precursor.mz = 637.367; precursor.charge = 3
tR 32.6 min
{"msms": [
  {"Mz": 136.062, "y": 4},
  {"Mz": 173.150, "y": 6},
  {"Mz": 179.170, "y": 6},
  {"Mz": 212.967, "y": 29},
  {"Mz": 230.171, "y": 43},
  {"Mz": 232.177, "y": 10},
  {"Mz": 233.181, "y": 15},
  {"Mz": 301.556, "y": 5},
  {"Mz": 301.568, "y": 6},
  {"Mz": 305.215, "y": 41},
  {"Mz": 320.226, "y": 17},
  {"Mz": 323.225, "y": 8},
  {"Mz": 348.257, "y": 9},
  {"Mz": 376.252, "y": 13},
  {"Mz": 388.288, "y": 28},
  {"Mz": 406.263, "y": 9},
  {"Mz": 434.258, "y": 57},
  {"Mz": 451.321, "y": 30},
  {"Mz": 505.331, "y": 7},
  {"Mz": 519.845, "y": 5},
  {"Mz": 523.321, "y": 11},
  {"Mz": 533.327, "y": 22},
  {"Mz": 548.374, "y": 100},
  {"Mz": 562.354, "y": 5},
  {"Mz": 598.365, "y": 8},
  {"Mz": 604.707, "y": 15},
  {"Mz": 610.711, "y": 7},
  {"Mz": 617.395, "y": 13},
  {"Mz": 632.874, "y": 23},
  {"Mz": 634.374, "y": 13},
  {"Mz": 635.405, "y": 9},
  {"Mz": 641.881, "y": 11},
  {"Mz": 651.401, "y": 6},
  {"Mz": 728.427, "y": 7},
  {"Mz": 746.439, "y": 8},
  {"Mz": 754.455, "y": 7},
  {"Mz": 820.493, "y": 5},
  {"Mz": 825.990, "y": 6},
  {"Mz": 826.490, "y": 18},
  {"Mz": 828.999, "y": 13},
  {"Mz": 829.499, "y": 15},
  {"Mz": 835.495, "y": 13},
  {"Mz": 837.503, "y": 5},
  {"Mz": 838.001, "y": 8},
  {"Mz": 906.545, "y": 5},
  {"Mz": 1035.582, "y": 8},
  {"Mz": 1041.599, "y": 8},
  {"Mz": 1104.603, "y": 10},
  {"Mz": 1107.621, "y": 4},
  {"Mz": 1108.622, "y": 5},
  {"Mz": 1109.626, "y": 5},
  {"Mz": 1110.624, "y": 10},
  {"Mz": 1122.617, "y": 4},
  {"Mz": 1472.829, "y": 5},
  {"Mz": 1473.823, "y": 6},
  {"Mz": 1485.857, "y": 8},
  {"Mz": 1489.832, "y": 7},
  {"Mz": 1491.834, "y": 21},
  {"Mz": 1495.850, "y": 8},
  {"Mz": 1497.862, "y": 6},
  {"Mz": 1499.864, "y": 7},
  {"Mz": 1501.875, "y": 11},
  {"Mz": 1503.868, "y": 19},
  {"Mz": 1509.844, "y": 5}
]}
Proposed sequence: (tmtpro)-EVTK(tmtpro)ES(ph)PK(tmtpro)
Confidence: 0.99
Cleavages seen: 6 of 7
Protein: Neurofilament medium polypeptide (Nefm, P08553)
Residues: 640-647
Protein's organism: Mus musculus
Precursor neutral mass: 1909.079 Da
Order not shown by the fragments: K4-E5
Labelled peaks:
451.321: y1
548.374: y2
434.258: b1
533.327: b2
634.374: b3
598.365: b5++
617.395: y3-H3PO4
746.439: y4-H3PO4
632.874: b6-H3PO4++
406.263: a1
505.331: a2
604.707: precursor-H3PO4+++
305.215: intact tag

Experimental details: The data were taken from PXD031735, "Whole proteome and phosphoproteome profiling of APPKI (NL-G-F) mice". Sample organism: Mus musculus. Sample conditions: material: brain. The peptides result from digestion with trypsin. For these measurements the instrument was Q Exactive HF and fragmentation was done by HCD.